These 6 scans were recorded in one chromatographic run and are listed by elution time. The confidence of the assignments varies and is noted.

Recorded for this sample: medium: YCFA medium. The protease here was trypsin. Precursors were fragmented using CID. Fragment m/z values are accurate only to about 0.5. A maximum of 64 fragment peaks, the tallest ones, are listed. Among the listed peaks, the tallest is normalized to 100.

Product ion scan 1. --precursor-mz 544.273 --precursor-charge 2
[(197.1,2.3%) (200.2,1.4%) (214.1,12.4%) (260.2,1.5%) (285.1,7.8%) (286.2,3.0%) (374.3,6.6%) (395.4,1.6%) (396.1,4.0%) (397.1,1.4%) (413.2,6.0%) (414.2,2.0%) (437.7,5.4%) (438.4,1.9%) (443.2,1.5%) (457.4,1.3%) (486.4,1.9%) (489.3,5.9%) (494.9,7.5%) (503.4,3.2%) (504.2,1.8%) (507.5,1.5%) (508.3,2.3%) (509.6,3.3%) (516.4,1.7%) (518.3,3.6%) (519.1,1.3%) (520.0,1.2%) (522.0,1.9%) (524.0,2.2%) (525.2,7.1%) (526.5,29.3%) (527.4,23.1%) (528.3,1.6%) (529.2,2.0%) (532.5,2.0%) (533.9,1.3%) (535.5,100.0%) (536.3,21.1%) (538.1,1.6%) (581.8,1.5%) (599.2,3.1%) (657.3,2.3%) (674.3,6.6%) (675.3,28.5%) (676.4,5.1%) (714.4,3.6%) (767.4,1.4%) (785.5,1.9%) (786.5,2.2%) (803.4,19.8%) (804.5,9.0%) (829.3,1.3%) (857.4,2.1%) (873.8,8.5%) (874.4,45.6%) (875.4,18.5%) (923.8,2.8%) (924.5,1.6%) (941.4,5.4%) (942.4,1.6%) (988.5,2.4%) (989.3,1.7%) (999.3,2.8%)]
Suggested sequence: VNAQEGN(deam)NLK 0.98
Theoretical neutral mass: 1086.5306 Da
Assigned peaks:
[(197.1,2.3%) [b2-NH3] (200.2,1.4%) [?] (214.1,12.4%) [b2] (260.2,1.5%) [y2] (285.1,7.8%) [b3] (286.2,3.0%) [?] (374.3,6.6%) [y3] (395.4,1.6%) [?] (396.1,4.0%) [b4-NH3] (397.1,1.4%) [b4-NH3 isotope] (413.2,6.0%) [b4] (414.2,2.0%) [b4 isotope] (437.7,5.4%) [y8++] (438.4,1.9%) [?] (443.2,1.5%) [?] (457.4,1.3%) [?] (486.4,1.9%) [?] (489.3,5.9%) [y4] (494.9,7.5%) [y9++] (503.4,3.2%) [?] (504.2,1.8%) [?] (507.5,1.5%) [?] (508.3,2.3%) [?] (509.6,3.3%) [?] (516.4,1.7%) [?] (518.3,3.6%) [?] (519.1,1.3%) [?] (520.0,1.2%) [?] (522.0,1.9%) [?] (524.0,2.2%) [?] (525.2,7.1%) [b5-NH3] (526.5,29.3%) [?] (527.4,23.1%) [?] (528.3,1.6%) [?] (529.2,2.0%) [?] (532.5,2.0%) [?] (533.9,1.3%) [?] (535.5,100.0%) [p-H2O++] (536.3,21.1%) [?] (538.1,1.6%) [?] (581.8,1.5%) [?] (599.2,3.1%) [b6] (657.3,2.3%) [y6-H2O] (674.3,6.6%) [?] (675.3,28.5%) [y6] (676.4,5.1%) [y6 isotope] (714.4,3.6%) [b7] (767.4,1.4%) [?] (785.5,1.9%) [?] (786.5,2.2%) [y7-NH3] (803.4,19.8%) [y7] (804.5,9.0%) [y7 isotope] (829.3,1.3%) [?] (857.4,2.1%) [y8-NH3] (873.8,8.5%) [?] (874.4,45.6%) [y8] (875.4,18.5%) [y8 isotope] (923.8,2.8%) [?] (924.5,1.6%) [?] (941.4,5.4%) [b9] (942.4,1.6%) [b9 isotope] (988.5,2.4%) [y9] (989.3,1.7%) [y9 isotope] (999.3,2.8%) [?]]

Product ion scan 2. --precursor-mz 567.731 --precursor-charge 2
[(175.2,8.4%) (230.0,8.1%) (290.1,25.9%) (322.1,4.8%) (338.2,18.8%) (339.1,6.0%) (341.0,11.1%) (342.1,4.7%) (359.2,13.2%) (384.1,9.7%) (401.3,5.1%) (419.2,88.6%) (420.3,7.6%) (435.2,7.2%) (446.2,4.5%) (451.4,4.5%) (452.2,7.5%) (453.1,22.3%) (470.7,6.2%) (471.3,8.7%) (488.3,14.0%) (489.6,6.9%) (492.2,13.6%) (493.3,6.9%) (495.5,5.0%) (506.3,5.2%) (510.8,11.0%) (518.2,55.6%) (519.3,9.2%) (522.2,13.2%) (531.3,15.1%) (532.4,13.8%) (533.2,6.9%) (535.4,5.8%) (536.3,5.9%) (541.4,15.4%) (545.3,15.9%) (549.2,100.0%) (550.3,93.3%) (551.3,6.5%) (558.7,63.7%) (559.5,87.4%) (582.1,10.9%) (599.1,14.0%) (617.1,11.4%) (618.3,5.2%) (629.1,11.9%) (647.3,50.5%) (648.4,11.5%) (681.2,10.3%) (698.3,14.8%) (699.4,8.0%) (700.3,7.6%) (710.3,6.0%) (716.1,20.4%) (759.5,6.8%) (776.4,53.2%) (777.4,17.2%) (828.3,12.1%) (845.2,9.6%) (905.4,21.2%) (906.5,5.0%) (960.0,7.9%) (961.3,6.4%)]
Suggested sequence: NN(deam)EEEVEDR 0.65; else N(deam)NEEEVEDR 0.35
Assigned peaks, assuming the first:
[(175.2,8.4%) [y1] (230.0,8.1%) [b2] (290.1,25.9%) [y2] (322.1,4.8%) [?] (338.2,18.8%) [?] (339.1,6.0%) [?] (341.0,11.1%) [?] (342.1,4.7%) [?] (359.2,13.2%) [b3] (384.1,9.7%) [?] (401.3,5.1%) [?] (419.2,88.6%) [y3] (420.3,7.6%) [y3 isotope] (435.2,7.2%) [?] (446.2,4.5%) [?] (451.4,4.5%) [?] (452.2,7.5%) [?] (453.1,22.3%) [y7++] (470.7,6.2%) [?] (471.3,8.7%) [?] (488.3,14.0%) [b4] (489.6,6.9%) [?] (492.2,13.6%) [?] (493.3,6.9%) [?] (495.5,5.0%) [?] (506.3,5.2%) [?] (510.8,11.0%) [y8++] (518.2,55.6%) [y4] (519.3,9.2%) [y4 isotope] (522.2,13.2%) [?] (531.3,15.1%) [?] (532.4,13.8%) [?] (533.2,6.9%) [?] (535.4,5.8%) [?] (536.3,5.9%) [?] (541.4,15.4%) [?] (545.3,15.9%) [?] (549.2,100.0%) [?] (550.3,93.3%) [?] (551.3,6.5%) [?] (558.7,63.7%) [p-H2O++] (559.5,87.4%) [?] (582.1,10.9%) [?] (599.1,14.0%) [?] (617.1,11.4%) [b5] (618.3,5.2%) [b5 isotope] (629.1,11.9%) [?] (647.3,50.5%) [y5] (648.4,11.5%) [y5 isotope] (681.2,10.3%) [?] (698.3,14.8%) [b6-H2O] (699.4,8.0%) [?] (700.3,7.6%) [?] (710.3,6.0%) [?] (716.1,20.4%) [?] (759.5,6.8%) [?] (776.4,53.2%) [y6] (777.4,17.2%) [y6 isotope] (828.3,12.1%) [b7-NH3] (845.2,9.6%) [b7] (905.4,21.2%) [y7] (906.5,5.0%) [y7 isotope] (960.0,7.9%) [?] (961.3,6.4%) [?]]

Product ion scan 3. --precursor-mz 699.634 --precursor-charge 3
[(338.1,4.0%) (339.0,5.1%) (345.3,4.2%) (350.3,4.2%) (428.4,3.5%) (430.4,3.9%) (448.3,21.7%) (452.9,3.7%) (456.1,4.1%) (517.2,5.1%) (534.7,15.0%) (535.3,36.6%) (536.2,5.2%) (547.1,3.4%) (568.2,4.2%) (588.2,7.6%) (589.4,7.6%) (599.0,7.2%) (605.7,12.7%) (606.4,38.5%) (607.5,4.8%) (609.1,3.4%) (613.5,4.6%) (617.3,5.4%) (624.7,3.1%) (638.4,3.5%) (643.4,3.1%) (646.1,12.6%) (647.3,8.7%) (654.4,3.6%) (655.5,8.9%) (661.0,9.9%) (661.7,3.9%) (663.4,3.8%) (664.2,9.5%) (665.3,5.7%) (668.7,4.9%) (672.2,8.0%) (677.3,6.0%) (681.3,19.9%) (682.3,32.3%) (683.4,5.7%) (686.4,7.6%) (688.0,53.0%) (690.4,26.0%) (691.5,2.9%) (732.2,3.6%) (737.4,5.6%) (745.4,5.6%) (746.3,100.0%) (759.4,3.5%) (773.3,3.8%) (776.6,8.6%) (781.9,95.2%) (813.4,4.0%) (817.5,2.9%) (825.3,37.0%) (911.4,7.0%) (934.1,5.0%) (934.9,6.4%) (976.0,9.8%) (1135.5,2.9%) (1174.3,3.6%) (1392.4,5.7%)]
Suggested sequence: TGADNGTSTENSGEAVASN(deam)GEK 0.85
Theoretical neutral mass: 2095.8778 Da
Assigned peaks:
[(338.1,4.0%) [?] (339.0,5.1%) [?] (345.3,4.2%) [b4] (350.3,4.2%) [?] (428.4,3.5%) [?] (430.4,3.9%) [y4-H2O] (448.3,21.7%) [y4] (452.9,3.7%) [?] (456.1,4.1%) [?] (517.2,5.1%) [?] (534.7,15.0%) [?] (535.3,36.6%) [y5] (536.2,5.2%) [y5 isotope] (547.1,3.4%) [?] (568.2,4.2%) [?] (588.2,7.6%) [?] (589.4,7.6%) [?] (599.0,7.2%) [?] (605.7,12.7%) [?] (606.4,38.5%) [y6] (607.5,4.8%) [y6 isotope] (609.1,3.4%) [?] (613.5,4.6%) [?] (617.3,5.4%) [b7] (624.7,3.1%) [?] (638.4,3.5%) [?] (643.4,3.1%) [?] (646.1,12.6%) [?] (647.3,8.7%) [?] (654.4,3.6%) [?] (655.5,8.9%) [?] (661.0,9.9%) [?] (661.7,3.9%) [?] (663.4,3.8%) [?] (664.2,9.5%) [?] (665.3,5.7%) [?] (668.7,4.9%) [?] (672.2,8.0%) [?] (677.3,6.0%) [?] (681.3,19.9%) [?] (682.3,32.3%) [?] (683.4,5.7%) [?] (686.4,7.6%) [b8-H2O] (688.0,53.0%) [b15-H2O++] (690.4,26.0%) [?] (691.5,2.9%) [?] (732.2,3.6%) [?] (737.4,5.6%) [?] (745.4,5.6%) [?] (746.3,100.0%) [b16++] (759.4,3.5%) [y8-NH3] (773.3,3.8%) [?] (776.6,8.6%) [y8] (781.9,95.2%) [b17++] (813.4,4.0%) [?] (817.5,2.9%) [?] (825.3,37.0%) [b18++] (911.4,7.0%) [b20++] (934.1,5.0%) [?] (934.9,6.4%) [?] (976.0,9.8%) [b21++] (1135.5,2.9%) [b12] (1174.3,3.6%) [?] (1392.4,5.7%) [?]]

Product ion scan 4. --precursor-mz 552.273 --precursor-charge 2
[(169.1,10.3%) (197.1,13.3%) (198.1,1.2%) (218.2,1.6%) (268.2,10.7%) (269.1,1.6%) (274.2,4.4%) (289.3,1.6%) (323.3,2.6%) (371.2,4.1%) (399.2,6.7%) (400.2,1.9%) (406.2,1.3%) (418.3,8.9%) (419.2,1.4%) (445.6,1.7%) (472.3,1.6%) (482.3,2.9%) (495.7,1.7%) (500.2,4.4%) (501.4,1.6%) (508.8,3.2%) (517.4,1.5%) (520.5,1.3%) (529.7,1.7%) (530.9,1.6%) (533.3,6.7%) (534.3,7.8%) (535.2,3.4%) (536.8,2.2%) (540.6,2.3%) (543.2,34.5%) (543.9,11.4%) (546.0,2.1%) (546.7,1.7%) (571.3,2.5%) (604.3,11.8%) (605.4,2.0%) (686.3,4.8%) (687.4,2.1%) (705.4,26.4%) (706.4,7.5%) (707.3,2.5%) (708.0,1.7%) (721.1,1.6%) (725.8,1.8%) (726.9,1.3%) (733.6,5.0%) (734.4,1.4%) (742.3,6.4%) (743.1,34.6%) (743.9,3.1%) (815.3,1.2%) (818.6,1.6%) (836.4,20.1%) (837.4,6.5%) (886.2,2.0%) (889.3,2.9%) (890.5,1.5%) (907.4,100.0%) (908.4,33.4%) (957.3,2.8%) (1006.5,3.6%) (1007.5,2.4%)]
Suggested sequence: PVAMTADEAAK 0.99
Theoretical neutral mass: 1102.5329 Da
Assigned peaks:
[(169.1,10.3%) [a2] (197.1,13.3%) [b2] (198.1,1.2%) [?] (218.2,1.6%) [y2] (268.2,10.7%) [b3] (269.1,1.6%) [?] (274.2,4.4%) [?] (289.3,1.6%) [?] (323.3,2.6%) [?] (371.2,4.1%) [a4] (399.2,6.7%) [b4] (400.2,1.9%) [?] (406.2,1.3%) [?] (418.3,8.9%) [y4] (419.2,1.4%) [y4 isotope] (445.6,1.7%) [?] (472.3,1.6%) [?] (482.3,2.9%) [b5-H2O] (495.7,1.7%) [?] (500.2,4.4%) [b5] (501.4,1.6%) [b5 isotope] (508.8,3.2%) [?] (517.4,1.5%) [?] (520.5,1.3%) [?] (529.7,1.7%) [?] (530.9,1.6%) [?] (533.3,6.7%) [y5] (534.3,7.8%) [?] (535.2,3.4%) [?] (536.8,2.2%) [?] (540.6,2.3%) [?] (543.2,34.5%) [p-H2O++] (543.9,11.4%) [?] (546.0,2.1%) [?] (546.7,1.7%) [?] (571.3,2.5%) [b6] (604.3,11.8%) [y6] (605.4,2.0%) [y6 isotope] (686.3,4.8%) [b7] (687.4,2.1%) [?] (705.4,26.4%) [y7] (706.4,7.5%) [y7 isotope] (707.3,2.5%) [?] (708.0,1.7%) [?] (721.1,1.6%) [?] (725.8,1.8%) [?] (726.9,1.3%) [?] (733.6,5.0%) [?] (734.4,1.4%) [?] (742.3,6.4%) [?] (743.1,34.6%) [?] (743.9,3.1%) [?] (815.3,1.2%) [?] (818.6,1.6%) [?] (836.4,20.1%) [y8] (837.4,6.5%) [y8 isotope] (886.2,2.0%) [?] (889.3,2.9%) [?] (890.5,1.5%) [?] (907.4,100.0%) [y9] (908.4,33.4%) [y9 isotope] (957.3,2.8%) [b10] (1006.5,3.6%) [y10] (1007.5,2.4%) [y10 isotope]]

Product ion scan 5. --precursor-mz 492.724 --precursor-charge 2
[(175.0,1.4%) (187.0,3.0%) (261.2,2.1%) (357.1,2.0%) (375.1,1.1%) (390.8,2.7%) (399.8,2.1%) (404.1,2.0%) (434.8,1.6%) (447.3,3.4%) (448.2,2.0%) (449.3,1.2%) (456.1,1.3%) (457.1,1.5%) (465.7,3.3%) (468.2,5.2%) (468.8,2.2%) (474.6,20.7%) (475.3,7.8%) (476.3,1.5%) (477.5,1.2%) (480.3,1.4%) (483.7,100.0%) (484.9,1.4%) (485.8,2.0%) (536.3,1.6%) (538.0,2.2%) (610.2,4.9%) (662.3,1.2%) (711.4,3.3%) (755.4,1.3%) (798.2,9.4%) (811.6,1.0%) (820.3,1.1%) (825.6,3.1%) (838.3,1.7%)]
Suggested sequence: AN(deam)STYWNK 0.98
Theoretical neutral mass: 983.4349 Da
Assigned peaks:
[(175.0,1.4%) [?] (187.0,3.0%) [b2] (261.2,2.1%) [y2] (357.1,2.0%) [?] (375.1,1.1%) [?] (390.8,2.7%) [y6-H2O++] (399.8,2.1%) [y6++] (404.1,2.0%) [?] (434.8,1.6%) [?] (447.3,3.4%) [y3] (448.2,2.0%) [?] (449.3,1.2%) [?] (456.1,1.3%) [?] (457.1,1.5%) [?] (465.7,3.3%) [?] (468.2,5.2%) [?] (468.8,2.2%) [?] (474.6,20.7%) [?] (475.3,7.8%) [?] (476.3,1.5%) [?] (477.5,1.2%) [?] (480.3,1.4%) [?] (483.7,100.0%) [p-H2O++] (484.9,1.4%) [?] (485.8,2.0%) [?] (536.3,1.6%) [?] (538.0,2.2%) [b5] (610.2,4.9%) [y4] (662.3,1.2%) [?] (711.4,3.3%) [y5] (755.4,1.3%) [?] (798.2,9.4%) [y6] (811.6,1.0%) [?] (820.3,1.1%) [?] (825.6,3.1%) [?] (838.3,1.7%) [?]]

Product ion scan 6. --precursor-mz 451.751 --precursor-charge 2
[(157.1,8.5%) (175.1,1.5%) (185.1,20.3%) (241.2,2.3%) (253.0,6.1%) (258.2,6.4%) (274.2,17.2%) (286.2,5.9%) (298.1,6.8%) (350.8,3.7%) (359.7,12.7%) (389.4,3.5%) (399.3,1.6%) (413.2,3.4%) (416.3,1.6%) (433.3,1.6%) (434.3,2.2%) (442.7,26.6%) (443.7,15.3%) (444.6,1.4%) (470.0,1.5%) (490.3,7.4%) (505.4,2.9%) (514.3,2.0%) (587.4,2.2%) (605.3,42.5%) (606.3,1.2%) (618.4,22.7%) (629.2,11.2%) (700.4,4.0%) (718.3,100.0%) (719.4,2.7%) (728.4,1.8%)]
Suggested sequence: ALIDTDVR 0.99
Theoretical neutral mass: 901.4869 Da
Assigned peaks:
[(157.1,8.5%) [a2 or y1-H2O] (175.1,1.5%) [y1] (185.1,20.3%) [b2] (241.2,2.3%) [?] (253.0,6.1%) [?] (258.2,6.4%) [?] (274.2,17.2%) [y2] (286.2,5.9%) [?] (298.1,6.8%) [b3] (350.8,3.7%) [y6-H2O++] (359.7,12.7%) [y6++] (389.4,3.5%) [y3] (399.3,1.6%) [?] (413.2,3.4%) [b4] (416.3,1.6%) [?] (433.3,1.6%) [?] (434.3,2.2%) [?] (442.7,26.6%) [p-H2O++] (443.7,15.3%) [?] (444.6,1.4%) [?] (470.0,1.5%) [?] (490.3,7.4%) [y4] (505.4,2.9%) [?] (514.3,2.0%) [b5] (587.4,2.2%) [y5-H2O] (605.3,42.5%) [y5] (606.3,1.2%) [y5 isotope] (618.4,22.7%) [?] (629.2,11.2%) [b6] (700.4,4.0%) [?] (718.3,100.0%) [y6] (719.4,2.7%) [y6 isotope] (728.4,1.8%) [b7]]